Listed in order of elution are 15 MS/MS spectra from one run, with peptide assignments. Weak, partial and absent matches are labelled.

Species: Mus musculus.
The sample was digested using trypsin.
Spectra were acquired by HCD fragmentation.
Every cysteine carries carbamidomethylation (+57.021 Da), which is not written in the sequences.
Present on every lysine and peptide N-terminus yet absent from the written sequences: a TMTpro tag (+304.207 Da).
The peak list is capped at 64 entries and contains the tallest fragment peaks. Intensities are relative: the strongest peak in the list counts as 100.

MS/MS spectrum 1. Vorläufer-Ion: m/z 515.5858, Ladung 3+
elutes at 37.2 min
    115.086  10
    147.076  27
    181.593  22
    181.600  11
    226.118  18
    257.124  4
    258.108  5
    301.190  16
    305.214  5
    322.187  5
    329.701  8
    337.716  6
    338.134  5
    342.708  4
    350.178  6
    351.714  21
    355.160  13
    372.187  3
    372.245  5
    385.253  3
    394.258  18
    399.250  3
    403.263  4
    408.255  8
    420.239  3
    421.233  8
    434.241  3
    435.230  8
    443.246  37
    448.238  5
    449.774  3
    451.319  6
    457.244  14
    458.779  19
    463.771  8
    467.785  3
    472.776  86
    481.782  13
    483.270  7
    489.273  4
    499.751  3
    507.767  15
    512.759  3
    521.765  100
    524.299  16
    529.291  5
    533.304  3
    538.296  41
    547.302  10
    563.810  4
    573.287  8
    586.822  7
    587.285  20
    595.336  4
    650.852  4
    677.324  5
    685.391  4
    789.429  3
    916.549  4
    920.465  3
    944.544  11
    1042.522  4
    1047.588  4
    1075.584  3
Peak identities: 147.076 y(1) +Q, 372.187 y(3) +PQ, 350.178 b(3)^2 +RAS[Phospho], 457.244 b(5)^2 +TI, 1042.522 b(6) +E, 521.765 b(6)^2, 587.285 b(7)^2 +M, 257.124 y(2)-H2O, 258.108 y(2)-NH3, 355.160 y(3)-NH3, 301.190 b(3)-H3PO4^2, 351.714 b(4)-H3PO4^2, 408.255 b(5)-H3PO4^2, 448.238 b(5)-H2O^2, 944.544 b(6)-H3PO4, 472.776 b(6)-H3PO4^2, 512.759 b(6)-H2O^2, 1075.584 b(7)-H3PO4, 538.296 b(7)-H3PO4^2, 586.822 b(8)-H3PO4^2, 650.852 b(9)-H3PO4^2, 226.118 internal PQ, 305.214 intact tag
Rank 1: RAS[Phospho]TIEMPQQ
Match probability: 98%
Residues the ladder does not order: R1-S3, T4-I5, P8-Q9

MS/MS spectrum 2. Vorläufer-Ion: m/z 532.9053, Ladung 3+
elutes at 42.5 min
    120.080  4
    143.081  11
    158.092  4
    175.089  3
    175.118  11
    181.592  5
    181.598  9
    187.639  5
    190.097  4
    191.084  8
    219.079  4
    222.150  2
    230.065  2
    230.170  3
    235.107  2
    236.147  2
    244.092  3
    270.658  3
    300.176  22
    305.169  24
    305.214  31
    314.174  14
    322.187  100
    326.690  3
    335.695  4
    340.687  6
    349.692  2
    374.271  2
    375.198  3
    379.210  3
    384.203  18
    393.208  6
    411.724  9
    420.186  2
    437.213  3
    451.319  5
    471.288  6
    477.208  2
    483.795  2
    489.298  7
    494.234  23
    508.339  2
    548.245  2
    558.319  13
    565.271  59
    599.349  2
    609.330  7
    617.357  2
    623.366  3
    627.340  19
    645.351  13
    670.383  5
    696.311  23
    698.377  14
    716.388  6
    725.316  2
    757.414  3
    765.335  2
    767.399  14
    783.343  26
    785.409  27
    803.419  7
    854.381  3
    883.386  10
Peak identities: 175.118 y(1) +R, 322.187 y(2) +F, 437.213 y(3) +D, 494.234 y(4) +G, 565.271 y(5) +A, 696.311 y(6) +M, 783.343 y(7) +S, 854.381 y(8) +A, 489.298 b(2) +PS, 158.092 y(1)-NH3, 420.186 y(3)-NH3, 477.208 y(4)-NH3, 548.245 y(5)-NH3, 765.335 y(7)-H2O, 471.288 b(2)-H2O, 558.319 b(3)-H3PO4, 645.351 b(4)-H3PO4, 725.316 b(4)-H2O, 716.388 b(5)-H3PO4, 803.419 b(6)-H3PO4, 883.386 b(6)-H2O, 374.271 a(1), 191.084 internal SM-CO, 219.079 internal SM, 244.092 internal AGD, 120.080 imm(F), 305.214 intact tag
Rank 1: PSS[Phospho]SASMAGDFR
Match probability: 45%
Alternatives: PS[Phospho]SSASMAGDFR (prob. 30%); PSSS[Phospho]ASMAGDFR (prob. 25%)

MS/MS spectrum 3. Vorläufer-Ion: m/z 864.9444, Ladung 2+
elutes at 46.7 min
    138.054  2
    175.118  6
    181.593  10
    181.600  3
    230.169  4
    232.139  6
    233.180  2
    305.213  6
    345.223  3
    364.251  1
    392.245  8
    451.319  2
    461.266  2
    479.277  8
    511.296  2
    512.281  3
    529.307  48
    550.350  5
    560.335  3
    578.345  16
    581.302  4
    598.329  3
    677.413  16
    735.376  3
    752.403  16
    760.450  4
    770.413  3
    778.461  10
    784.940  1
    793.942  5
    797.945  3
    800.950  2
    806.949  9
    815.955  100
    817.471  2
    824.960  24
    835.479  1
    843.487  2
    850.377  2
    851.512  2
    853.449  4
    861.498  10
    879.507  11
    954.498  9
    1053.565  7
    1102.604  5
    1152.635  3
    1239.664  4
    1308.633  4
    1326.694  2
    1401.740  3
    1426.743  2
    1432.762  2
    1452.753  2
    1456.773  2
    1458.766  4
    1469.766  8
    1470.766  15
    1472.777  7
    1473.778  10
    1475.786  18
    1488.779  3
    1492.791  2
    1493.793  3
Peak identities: 175.118 y(1) +R, 232.139 y(2) +G, 345.223 y(3) +L, 529.307 y(5) +PS, 850.377 y(8) +PGS[Phospho], 392.245 b(1) +S, 479.277 b(2) +S, 578.345 b(3) +V, 677.413 b(4) +V, 778.461 b(5) +T, 879.507 b(6) +T, 511.296 y(5)-H2O, 512.281 y(5)-NH3, 598.329 y(6)-H3PO4, 752.403 y(8)-H3PO4, 853.449 y(9)-H3PO4, 954.498 y(10)-H3PO4, 1053.565 y(11)-H3PO4, 1152.635 y(12)-H3PO4, 1239.664 y(13)-H3PO4, 461.266 b(2)-H2O, 560.335 b(3)-H2O, 760.450 b(5)-H2O, 861.498 b(6)-H2O, 1102.604 b(9)-H3PO4, 364.251 a(1), 550.350 a(3), 851.512 a(6), 815.955 prec-H3PO4^2, 305.213 intact tag
Rank 1: SSVVTTPGS[Phospho]PSLGR
Match probability: 99%
Residues the ladder does not order: P7-S9, P10-S11

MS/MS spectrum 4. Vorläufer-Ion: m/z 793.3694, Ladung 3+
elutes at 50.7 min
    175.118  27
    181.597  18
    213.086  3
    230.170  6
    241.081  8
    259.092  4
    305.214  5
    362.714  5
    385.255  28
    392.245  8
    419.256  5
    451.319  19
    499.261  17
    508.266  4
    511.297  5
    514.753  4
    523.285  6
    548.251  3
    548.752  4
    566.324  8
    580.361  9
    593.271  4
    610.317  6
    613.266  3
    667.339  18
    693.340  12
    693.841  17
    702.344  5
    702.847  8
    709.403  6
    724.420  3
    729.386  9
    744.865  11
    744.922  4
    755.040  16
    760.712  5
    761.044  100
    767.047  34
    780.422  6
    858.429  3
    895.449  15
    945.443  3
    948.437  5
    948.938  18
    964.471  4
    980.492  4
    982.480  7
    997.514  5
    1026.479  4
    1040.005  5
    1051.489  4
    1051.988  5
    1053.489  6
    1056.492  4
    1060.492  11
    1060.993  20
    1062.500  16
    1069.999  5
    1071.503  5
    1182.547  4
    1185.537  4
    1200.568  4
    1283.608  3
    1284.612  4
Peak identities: 175.118 y(1) +R, 385.255 y(3) +PL, 548.251 y(10)^2, 392.245 b(1) +S, 523.285 b(2) +M, 610.317 b(3) +S, 667.339 b(4) +G, 780.422 b(5) +L, 895.449 b(6) +D, 982.480 b(7) +S, 1283.608 b(10) +VSD, 511.297 y(5)-H3PO4, 724.420 y(7)-H3PO4, 362.714 y(7)-H3PO4^2, 997.514 y(10)-H3PO4, 499.261 y(10)-H3PO4^2, 693.340 y(14)-H3PO4^2, 964.471 b(7)-H2O, 948.437 b(17)-H3PO4^2, 760.712 prec-H3PO4^3, 305.214 intact tag, 548.752 y(10)^2+i, 693.841 y(14)-H3PO4^2+i, 1284.612 b(10)+i
Rank 1: SMSGLDSVSDSGEGRGS[Phospho]PLR
Match probability: 99%
Residues the ladder does not order: V8-D10, S11-S17, P18-L19

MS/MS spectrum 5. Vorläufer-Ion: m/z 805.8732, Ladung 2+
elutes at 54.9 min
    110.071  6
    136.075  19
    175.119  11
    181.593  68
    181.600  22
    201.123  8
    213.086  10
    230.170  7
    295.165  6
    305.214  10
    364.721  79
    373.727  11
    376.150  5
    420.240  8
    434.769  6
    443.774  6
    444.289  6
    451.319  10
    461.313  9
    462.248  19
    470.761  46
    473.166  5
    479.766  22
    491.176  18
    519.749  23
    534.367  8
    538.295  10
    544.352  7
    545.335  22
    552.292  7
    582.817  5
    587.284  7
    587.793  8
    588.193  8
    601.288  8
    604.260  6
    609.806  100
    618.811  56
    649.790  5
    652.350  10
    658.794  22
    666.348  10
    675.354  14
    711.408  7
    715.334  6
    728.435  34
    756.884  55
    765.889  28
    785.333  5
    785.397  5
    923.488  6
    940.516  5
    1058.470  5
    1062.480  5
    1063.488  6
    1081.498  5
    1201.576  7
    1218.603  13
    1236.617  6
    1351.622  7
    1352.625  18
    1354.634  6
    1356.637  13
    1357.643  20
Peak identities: 295.165 y(2) +LY, 785.333 y(6), 461.313 b(1) +R, 519.749 b(6)^2, 658.794 b(8)^2 +YD, 715.334 b(9)^2 +L, 544.352 b(2)-H2O, 545.335 b(2)-NH3, 728.435 b(4)-H3PO4, 940.516 b(6)-H3PO4, 470.761 b(6)-H3PO4^2, 552.292 b(7)-H3PO4^2, 1218.603 b(8)-H3PO4, 609.806 b(8)-H3PO4^2, 649.790 b(8)-H2O^2, 666.348 b(9)-H3PO4^2, 534.367 a(2), 756.884 prec-H3PO4^2, 213.086 internal PD, 376.150 internal PDY, 491.176 internal PDYD, 604.260 internal PDYDL, 136.075 imm(Y), 305.214 intact tag
Rank 1: RTPS[Phospho]PDYDLY
Match probability: 98%
Residues the ladder does not order: T2-S4, P5-D6, Y7-D8

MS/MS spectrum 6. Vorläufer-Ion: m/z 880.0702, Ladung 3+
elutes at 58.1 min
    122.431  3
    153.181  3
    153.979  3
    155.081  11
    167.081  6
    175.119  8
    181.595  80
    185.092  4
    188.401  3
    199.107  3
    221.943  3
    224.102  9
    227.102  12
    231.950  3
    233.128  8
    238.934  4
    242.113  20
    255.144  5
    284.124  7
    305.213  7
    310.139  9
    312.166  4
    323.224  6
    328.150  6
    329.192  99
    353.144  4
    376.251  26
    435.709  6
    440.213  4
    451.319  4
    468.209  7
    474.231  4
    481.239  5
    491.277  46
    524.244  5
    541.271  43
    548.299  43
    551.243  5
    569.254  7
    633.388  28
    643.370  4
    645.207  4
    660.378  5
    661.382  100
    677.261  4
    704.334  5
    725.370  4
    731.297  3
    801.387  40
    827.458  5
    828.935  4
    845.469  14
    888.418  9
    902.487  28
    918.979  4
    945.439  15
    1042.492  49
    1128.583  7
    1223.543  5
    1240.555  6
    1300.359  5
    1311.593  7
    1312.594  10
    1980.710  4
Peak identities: 175.119 y(1) +R, 329.192 y(3) +GP, 541.271 y(5) +PD, 704.334 y(6) +Y, 801.387 y(7) +P, 888.418 y(8) +S, 945.439 y(9) +G, 1042.492 y(10) +P, 376.251 b(1) +A, 491.277 b(2) +N[Deamidated], 548.299 b(3) +G, 661.382 b(4) +L, 255.144 y(2)-NH3, 312.166 y(3)-NH3, 524.244 y(5)-NH3, 435.709 y(8)-H2O^2, 1240.555 y(12)-H2O, 1311.593 y(13)-H2O, 643.370 b(4)-H2O, 827.458 b(6)-H3PO4, 633.388 a(4), 155.081 internal GP, 167.081 internal SP-H2O, 185.092 internal SP, 199.107 internal PE-CO, 224.102 internal PGS-H2O, 227.102 internal PE, 242.113 internal PGS, 284.124 internal GPE, 310.139 internal PET-H2O, 328.150 internal PET, 305.213 intact tag, 1312.594 y(13)-H2O+i
Rank 1: AN[Deamidated]GLPS[Phospho]GPETASEPGSPYPDGPR
Match probability: 90%
Residues the ladder does not order: P5-E13, P19-D20, G21-P22

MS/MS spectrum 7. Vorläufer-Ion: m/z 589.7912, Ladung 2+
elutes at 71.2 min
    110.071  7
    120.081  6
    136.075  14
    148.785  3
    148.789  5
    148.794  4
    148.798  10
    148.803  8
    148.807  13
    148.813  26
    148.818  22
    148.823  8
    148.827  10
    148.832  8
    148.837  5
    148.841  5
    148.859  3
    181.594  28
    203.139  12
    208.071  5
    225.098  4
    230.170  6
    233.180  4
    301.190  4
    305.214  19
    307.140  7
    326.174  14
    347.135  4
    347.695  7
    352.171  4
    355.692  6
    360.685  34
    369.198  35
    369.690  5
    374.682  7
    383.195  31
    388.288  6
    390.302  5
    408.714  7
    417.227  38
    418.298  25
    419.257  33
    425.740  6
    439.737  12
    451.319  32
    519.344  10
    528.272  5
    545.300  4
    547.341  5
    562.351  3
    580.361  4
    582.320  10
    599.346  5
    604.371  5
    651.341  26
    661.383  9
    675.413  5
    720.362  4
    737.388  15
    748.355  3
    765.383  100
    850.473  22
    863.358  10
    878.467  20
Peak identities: 203.139 y(2) +LA, 419.257 b(1) +N, 582.320 b(2) +Y, 863.358 b(4) +S[Phospho]N, 651.341 b(3)-H3PO4, 765.383 b(4)-H3PO4, 878.467 b(5)-H3PO4, 136.075 imm(Y), 305.214 intact tag
Rank 1: NYS[Phospho]NLLA
Match probability: 99%
Residues the ladder does not order: S3-N4, L6-A7

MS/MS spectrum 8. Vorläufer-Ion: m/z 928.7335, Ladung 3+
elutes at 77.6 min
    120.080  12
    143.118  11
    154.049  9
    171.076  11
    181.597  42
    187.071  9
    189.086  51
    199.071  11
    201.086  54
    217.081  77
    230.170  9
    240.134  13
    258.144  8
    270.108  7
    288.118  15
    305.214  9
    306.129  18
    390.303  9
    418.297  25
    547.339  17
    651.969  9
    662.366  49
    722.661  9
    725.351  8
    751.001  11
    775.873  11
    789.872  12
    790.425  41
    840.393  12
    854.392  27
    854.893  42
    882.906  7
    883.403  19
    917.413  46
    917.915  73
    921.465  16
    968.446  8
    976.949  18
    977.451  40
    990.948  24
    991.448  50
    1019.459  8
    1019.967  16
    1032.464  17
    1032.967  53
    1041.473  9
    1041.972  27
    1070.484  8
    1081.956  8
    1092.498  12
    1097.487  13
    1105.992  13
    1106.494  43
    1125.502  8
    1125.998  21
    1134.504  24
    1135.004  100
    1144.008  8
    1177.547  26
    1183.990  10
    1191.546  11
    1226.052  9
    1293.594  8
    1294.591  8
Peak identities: 306.129 y(3) +SEA, 418.297 b(1) +L, 547.339 b(2) +E, 662.366 b(3) +D, 790.425 b(4) +Q, 921.465 b(5) +M, 1293.594 b(8) +QED, 725.351 b(9)^2 +R, 789.872 b(10)^2 +E, 854.392 b(11)^2 +E, 882.906 b(12)^2 +G, 201.086 y(2)-H2O, 288.118 y(3)-H2O, 917.413 b(13)-H3PO4^2, 990.948 b(14)-H3PO4^2, 1041.473 b(15)-H3PO4^2, 1081.956 b(15)-NH3^2, 1105.992 b(16)-H3PO4^2, 1134.504 b(17)-H3PO4^2, 390.303 a(1), 240.134 internal GLS-H2O, 258.144 internal GLS, 120.080 imm(F), 305.214 intact tag, 854.893 b(11)^2+i, 917.915 b(13)-H3PO4^2+i, 991.448 b(14)-H3PO4^2+i, 1294.591 b(8)+i
Rank 1: LEDQMQEDREEGS[Phospho]FTEGLSEA
Match probability: 99%
Residues the ladder does not order: Q6-D8, S13-L18, S19-A21

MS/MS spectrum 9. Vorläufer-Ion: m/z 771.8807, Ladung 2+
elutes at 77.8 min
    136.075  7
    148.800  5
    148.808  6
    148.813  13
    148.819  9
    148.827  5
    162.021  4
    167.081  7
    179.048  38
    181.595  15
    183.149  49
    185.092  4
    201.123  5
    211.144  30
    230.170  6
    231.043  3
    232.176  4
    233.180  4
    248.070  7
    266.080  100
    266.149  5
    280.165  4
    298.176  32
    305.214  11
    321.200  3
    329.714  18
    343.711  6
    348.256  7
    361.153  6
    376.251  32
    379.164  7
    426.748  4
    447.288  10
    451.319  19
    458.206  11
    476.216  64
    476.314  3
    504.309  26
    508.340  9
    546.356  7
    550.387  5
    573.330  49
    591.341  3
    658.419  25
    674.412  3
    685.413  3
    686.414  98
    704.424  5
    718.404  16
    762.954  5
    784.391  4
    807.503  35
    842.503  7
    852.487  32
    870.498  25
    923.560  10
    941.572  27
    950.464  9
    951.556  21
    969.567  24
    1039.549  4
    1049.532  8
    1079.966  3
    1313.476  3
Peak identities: 179.048 y(1) +C, 266.080 y(2) +S, 379.164 y(3) +L, 476.216 y(4) +P, 376.251 b(1) +A, 504.309 b(2) +Q, 784.391 b(4) +S[Phospho]L, 248.070 y(2)-H2O, 361.153 y(3)-H2O, 458.206 y(4)-H2O, 573.330 b(3)-H3PO4, 686.414 b(4)-H3PO4, 870.498 b(6)-H3PO4, 950.464 b(6)-H2O, 969.567 b(7)-H3PO4, 1049.532 b(7)-H2O, 348.256 a(1), 476.314 a(2), 167.081 internal PS-H2O, 183.149 internal LP-CO, 185.092 internal PS, 201.123 internal LS, 211.144 internal LP, 280.165 internal LPS-H2O, 298.176 internal LPS, 305.214 intact tag
Rank 1: AQS[Phospho]LPSVPLSC
Match probability: 90%
Alternatives: AQSLPS[Phospho]VPLSC (prob. 10%)
Residues the ladder does not order: S3-L4, P5-V7

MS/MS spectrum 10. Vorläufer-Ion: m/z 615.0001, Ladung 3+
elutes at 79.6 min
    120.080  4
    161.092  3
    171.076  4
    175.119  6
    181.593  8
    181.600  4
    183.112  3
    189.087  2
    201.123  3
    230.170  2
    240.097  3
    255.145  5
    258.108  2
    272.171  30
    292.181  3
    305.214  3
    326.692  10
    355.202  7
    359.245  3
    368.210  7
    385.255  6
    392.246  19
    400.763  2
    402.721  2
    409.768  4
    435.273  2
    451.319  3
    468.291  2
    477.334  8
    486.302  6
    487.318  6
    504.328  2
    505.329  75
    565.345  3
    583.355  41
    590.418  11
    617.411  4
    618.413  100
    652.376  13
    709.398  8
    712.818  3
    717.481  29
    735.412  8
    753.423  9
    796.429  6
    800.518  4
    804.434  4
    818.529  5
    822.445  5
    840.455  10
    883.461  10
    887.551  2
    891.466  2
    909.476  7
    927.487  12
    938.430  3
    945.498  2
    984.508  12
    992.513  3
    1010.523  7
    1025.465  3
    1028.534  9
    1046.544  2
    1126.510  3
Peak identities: 175.119 y(1) +R, 272.171 y(2) +P, 385.255 y(3) +L, 486.302 y(4) +T, 583.355 y(5) +P, 292.181 y(5)^2, 938.430 y(8) +STS[Phospho], 1025.465 y(9) +S, 1126.510 y(10) +T, 392.246 b(1) +S, 505.329 b(2) +L, 618.413 b(3) +I, 717.481 b(4) +V, 818.529 b(5) +T, 255.145 y(2)-NH3, 468.291 y(4)-H2O, 565.345 y(5)-H2O, 652.376 y(6)-H3PO4, 326.692 y(6)-H3PO4^2, 753.423 y(7)-H3PO4, 840.455 y(8)-H3PO4, 927.487 y(9)-H3PO4, 1028.534 y(10)-H3PO4, 487.318 b(2)-H2O, 800.518 b(5)-H2O, 887.551 b(6)-H2O, 477.334 a(2), 590.418 a(3), 161.092 internal TS-CO, 171.076 internal TS-H2O, 183.112 internal VT-H2O, 189.087 internal TS, 201.123 internal VT, 305.214 intact tag
Rank 1: SLIVTSSTS[Phospho]PTLPR
Match probability: 99%
Residues the ladder does not order: S7-S9

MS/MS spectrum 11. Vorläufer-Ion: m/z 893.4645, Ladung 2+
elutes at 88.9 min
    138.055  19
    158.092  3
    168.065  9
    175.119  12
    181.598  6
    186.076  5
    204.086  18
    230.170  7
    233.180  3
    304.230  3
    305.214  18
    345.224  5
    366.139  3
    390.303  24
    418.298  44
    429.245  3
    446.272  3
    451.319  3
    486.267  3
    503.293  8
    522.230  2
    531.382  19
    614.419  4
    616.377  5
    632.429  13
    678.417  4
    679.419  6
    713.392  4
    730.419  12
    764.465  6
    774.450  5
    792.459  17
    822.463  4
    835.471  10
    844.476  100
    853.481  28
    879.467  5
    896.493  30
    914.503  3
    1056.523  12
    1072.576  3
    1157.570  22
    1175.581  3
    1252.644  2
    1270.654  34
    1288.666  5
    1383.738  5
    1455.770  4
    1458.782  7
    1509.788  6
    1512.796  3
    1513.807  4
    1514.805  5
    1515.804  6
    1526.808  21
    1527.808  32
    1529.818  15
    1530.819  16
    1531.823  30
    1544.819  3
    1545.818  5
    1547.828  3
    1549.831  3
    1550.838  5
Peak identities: 175.119 y(1) +R, 345.224 y(3) +GL, 446.272 y(4) +T, 503.293 y(5) +G, 616.377 y(6) +L, 730.419 y(7) +N, 418.298 b(1) +I, 531.382 b(2) +L, 632.429 b(3) +T, 792.459 b(4) +C, 158.092 y(1)-NH3, 429.245 y(4)-NH3, 486.267 y(5)-NH3, 713.392 y(7)-NH3, 896.493 y(9)-H3PO4, 1157.570 y(11)-H3PO4, 1270.654 y(12)-H3PO4, 614.419 b(3)-H2O, 774.450 b(4)-H2O, 1072.576 b(7)-H3PO4, 390.303 a(1), 764.465 a(4), 844.476 prec-H3PO4^2, 305.214 intact tag
Rank 1: ILTCPS[Phospho]NLGTGLR
Match probability: 99%
Residues the ladder does not order: P5-S6, G11-L12

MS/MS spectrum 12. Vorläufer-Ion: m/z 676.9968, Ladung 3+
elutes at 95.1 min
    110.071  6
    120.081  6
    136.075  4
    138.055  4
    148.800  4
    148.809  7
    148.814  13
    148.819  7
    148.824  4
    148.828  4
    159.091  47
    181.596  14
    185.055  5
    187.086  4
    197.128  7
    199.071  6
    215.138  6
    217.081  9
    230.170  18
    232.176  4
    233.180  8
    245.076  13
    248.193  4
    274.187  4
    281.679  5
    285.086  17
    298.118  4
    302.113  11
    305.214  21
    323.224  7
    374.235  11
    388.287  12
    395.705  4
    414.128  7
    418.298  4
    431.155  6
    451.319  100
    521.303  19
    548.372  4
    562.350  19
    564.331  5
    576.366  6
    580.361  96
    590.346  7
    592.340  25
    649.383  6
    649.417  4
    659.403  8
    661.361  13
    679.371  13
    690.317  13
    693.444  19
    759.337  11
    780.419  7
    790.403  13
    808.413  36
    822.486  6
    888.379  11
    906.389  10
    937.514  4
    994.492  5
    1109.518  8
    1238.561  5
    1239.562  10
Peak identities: 451.319 y(1) +K, 580.361 y(2) +E, 693.444 y(3) +I, 822.486 y(4) +E, 937.514 y(5) +D, 690.317 b(3) +S[Phospho]FA, 906.389 b(5) +SE, 562.350 y(2)-H2O, 281.679 y(2)-H2O^2, 521.303 b(2)-H3PO4, 592.340 b(3)-H3PO4, 679.371 b(4)-H3PO4, 759.337 b(4)-H2O, 808.413 b(5)-H3PO4, 888.379 b(5)-H2O, 994.492 b(6)-H3PO4, 1109.518 b(7)-H3PO4, 1238.561 b(8)-H3PO4, 199.071 internal SE-H2O, 217.081 internal SE, 245.076 internal DE, 302.113 internal WD, 431.155 internal EWD, 120.081 imm(F), 159.091 imm(W), 305.214 intact tag
Rank 1: S[Phospho]FASEWDEIEK
Match probability: 99%
Residues the ladder does not order: S1-A3, S4-E5

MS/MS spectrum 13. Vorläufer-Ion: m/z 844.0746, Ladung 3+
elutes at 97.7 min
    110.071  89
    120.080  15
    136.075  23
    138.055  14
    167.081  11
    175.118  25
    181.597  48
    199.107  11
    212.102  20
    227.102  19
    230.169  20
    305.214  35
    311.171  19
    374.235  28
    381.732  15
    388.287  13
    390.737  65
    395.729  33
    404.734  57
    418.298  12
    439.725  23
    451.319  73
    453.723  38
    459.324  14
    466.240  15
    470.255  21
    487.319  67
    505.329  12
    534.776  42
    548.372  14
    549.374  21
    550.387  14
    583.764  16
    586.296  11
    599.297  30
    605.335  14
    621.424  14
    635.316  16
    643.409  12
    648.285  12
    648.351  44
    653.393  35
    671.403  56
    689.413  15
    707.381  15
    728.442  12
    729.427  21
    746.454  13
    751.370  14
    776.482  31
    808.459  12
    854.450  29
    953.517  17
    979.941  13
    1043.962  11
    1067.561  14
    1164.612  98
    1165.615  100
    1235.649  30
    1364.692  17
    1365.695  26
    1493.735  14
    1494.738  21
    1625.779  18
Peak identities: 175.118 y(1) +R, 466.240 y(3) +YQ, 707.381 y(5) +QL, 854.450 y(6) +F, 953.517 y(7) +V, 1067.561 y(8) +N, 1164.612 y(9) +P, 1235.649 y(10) +A, 1364.692 y(11) +E, 1493.735 y(12) +E, 453.723 b(5)^2, 583.764 b(7)^2 +ME, 648.285 b(8)^2 +E, 487.319 b(2)-H3PO4, 671.403 b(4)-H3PO4, 751.370 b(4)-H2O, 808.459 b(5)-H3PO4, 404.734 b(5)-H3PO4^2, 470.255 b(6)-H3PO4^2, 534.776 b(7)-H3PO4^2, 599.297 b(8)-H3PO4^2, 212.102 internal PN, 311.171 internal PNV, 586.296 internal PNVFQ, 110.071 imm(H), 120.080 imm(F), 136.075 imm(Y), 305.214 intact tag, 1165.615 y(9)+i, 1365.695 y(11)+i, 1494.738 y(12)+i
Rank 1: S[Phospho]LPSHMEEAPNVFQLYQR
Match probability: 85%
Alternatives: SLPS[Phospho]HMEEAPNVFQLYQR (prob. 15%)
Residues the ladder does not order: S1-H5, Q14-L15, Y16-Q17

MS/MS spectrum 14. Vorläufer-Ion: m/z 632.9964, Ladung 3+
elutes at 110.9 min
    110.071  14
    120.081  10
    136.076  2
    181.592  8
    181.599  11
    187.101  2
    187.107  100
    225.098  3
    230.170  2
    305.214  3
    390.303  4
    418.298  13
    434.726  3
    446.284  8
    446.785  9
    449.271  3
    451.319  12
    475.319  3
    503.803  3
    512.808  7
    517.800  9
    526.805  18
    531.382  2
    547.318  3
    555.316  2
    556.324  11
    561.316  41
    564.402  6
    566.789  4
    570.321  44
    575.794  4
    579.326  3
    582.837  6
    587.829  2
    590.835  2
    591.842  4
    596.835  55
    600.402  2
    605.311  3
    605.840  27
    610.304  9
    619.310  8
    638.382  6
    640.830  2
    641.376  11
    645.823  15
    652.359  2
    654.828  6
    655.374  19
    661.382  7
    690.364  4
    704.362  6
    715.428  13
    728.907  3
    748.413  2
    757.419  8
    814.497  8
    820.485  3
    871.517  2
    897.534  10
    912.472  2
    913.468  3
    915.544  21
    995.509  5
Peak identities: 187.107 y(2) +PA, 418.298 b(1) +I, 531.382 b(2) +L, 912.472 b(5) +S[Phospho]DV, 575.794 b(7)^2 +TH, 619.310 b(8)^2 +S, 654.828 b(9)^2 +A, 704.362 b(10)^2 +V, 600.402 b(3)-H3PO4, 715.428 b(4)-H3PO4, 814.497 b(5)-H3PO4, 915.544 b(6)-H3PO4, 995.509 b(6)-H2O, 526.805 b(7)-H3PO4^2, 566.789 b(7)-H2O^2, 570.321 b(8)-H3PO4^2, 610.304 b(8)-H2O^2, 605.840 b(9)-H3PO4^2, 645.823 b(9)-H2O^2, 655.374 b(10)-H3PO4^2, 728.907 b(11)-H3PO4^2, 757.419 b(12)-H3PO4^2, 390.303 a(1), 225.098 internal HS, 110.071 imm(H), 120.081 imm(F), 305.214 intact tag, 913.468 b(5)+i
Rank 1: ILS[Phospho]DVTHSAVFGVPA
Match probability: 99%
Residues the ladder does not order: S3-V5, T6-H7, F11-V13, P14-A15

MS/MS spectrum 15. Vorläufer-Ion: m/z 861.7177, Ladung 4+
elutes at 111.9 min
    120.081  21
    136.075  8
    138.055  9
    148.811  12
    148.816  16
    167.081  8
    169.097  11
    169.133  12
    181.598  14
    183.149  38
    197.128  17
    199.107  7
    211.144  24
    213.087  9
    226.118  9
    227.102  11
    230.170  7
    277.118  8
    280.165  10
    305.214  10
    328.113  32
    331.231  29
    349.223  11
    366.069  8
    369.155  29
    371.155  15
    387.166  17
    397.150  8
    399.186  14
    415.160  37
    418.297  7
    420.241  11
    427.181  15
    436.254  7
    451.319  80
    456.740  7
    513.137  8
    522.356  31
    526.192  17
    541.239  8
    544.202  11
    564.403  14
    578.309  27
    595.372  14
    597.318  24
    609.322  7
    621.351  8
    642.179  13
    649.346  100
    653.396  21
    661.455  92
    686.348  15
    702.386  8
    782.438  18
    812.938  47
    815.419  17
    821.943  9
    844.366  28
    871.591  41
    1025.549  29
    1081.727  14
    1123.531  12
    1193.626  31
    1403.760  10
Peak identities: 451.319 y(1) +K, 564.403 y(2) +L, 661.455 y(3) +P, 331.231 y(3)^2, 871.591 y(5) +PL, 1081.727 y(7) +PL, 420.241 b(1) +D, 578.309 b(3) +SA, 649.346 b(4) +A, 1123.531 b(8), 815.419 b(6)-H3PO4, 1025.549 b(8)-H3PO4, 621.351 a(4), 371.155 internal PASD, 305.214 intact tag
Rank 1: DSAAPS[Phospho]PIPASDSLSADPVVTPLPLPLK
Match probability: 90%
Residues the ladder does not order: S2-A3, P5-I8, P9-T21, P22-L23, P24-L25